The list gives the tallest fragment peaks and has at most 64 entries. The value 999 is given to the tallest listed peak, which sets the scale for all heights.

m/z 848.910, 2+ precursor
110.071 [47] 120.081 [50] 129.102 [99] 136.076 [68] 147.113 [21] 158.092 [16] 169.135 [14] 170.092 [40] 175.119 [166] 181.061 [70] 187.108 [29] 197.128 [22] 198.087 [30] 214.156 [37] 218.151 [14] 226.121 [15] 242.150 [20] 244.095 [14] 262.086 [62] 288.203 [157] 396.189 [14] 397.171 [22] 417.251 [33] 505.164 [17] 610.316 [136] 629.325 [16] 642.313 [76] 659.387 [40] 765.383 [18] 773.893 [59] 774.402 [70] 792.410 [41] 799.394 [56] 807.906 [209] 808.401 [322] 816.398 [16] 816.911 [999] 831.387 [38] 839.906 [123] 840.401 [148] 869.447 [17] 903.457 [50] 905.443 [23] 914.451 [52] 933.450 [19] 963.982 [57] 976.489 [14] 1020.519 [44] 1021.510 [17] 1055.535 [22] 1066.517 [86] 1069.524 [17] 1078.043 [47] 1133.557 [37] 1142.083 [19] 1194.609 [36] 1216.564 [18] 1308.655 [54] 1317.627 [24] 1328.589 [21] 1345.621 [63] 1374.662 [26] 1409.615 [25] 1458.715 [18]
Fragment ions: 816.911 [parent-CH4SO^2+], 175.119 [y1], 288.203 [y2], 840.401 [parent-NH3^2+], 610.316 [y9-CH4SO^2+], 839.906 [parent-H2O^2+], 642.313 [y9^2+], 1345.621 [b11-CH4SO], 120.081 [immonium F], 214.156 [a2], 417.251 [y3], 1409.615 [b11], 397.171 [b4-NH3], 242.150 [b2], 933.450 [y7-NH3], 629.325 [y5-CH4SO], 158.092 [y1-NH3], 396.189 [b4-H2O]
What it could be:
1. QLGDFWTRM(ox)EELR - 0.90
Modified residues: oxidation on M9; Molecular formula: C74H113N21O23S; Explained intensity: 50%; Bonds covered: 5 of 12; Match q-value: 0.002; Protein's organism: Homo sapiens; Neutral mass: 1695.805 Da; Order not shown by the fragments: Q1-L2, G3-D4, F5-E10

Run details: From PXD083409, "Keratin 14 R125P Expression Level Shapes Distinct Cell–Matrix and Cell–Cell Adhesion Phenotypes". Species of origin: Homo sapiens. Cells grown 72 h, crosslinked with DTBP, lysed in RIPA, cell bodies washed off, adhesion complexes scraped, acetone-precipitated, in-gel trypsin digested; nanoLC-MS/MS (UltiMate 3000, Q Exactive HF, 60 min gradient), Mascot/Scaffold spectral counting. Sample details: material: integrin adhesion complexes from keratinocytes; time: 72 h culture; extract: DTBP-crosslinked integrin adhesion complex isolation, in-gel trypsin digestion. Protein cleavage by trypsin. Mass spectrometer used: Q Exactive HF.